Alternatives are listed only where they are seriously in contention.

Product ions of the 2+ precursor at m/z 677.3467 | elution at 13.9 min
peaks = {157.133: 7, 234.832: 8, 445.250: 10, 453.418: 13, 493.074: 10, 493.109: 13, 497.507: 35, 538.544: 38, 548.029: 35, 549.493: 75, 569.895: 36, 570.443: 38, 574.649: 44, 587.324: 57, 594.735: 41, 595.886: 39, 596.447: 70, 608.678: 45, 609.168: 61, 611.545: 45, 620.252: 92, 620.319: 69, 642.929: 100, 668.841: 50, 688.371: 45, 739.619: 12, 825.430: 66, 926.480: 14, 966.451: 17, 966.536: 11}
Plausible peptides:
  IADQTHTAAGAAAR (90%)
Molecular formula: C55H92N20O20
Precursor mass error: -0.6 ppm
Explained intensity: 18%
Source protein: Flagellar outer dynein arm-docking complex protein (SS50377_19062, V6LAU6)
Position in protein: 53-66
Neutral mass: 1352.679 Da
Fragment matches:
* 445.250 = y5
* 587.324 = y7
* 688.371 = y8
* 825.430 = y9
* 926.480 = y10
* 966.451 = b10
* 157.133 = a2

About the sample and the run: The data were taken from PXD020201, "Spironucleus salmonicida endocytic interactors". Sample: Spironucleus salmonicida. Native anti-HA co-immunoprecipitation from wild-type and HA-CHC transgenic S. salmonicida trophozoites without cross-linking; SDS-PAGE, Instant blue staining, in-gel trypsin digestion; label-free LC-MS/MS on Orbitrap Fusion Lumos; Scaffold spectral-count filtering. Recorded for this sample: extract: native anti-HA co-immunoprecipitation eluate. Protease: trypsin. Mass spectrometer used: Orbitrap Fusion Lumos.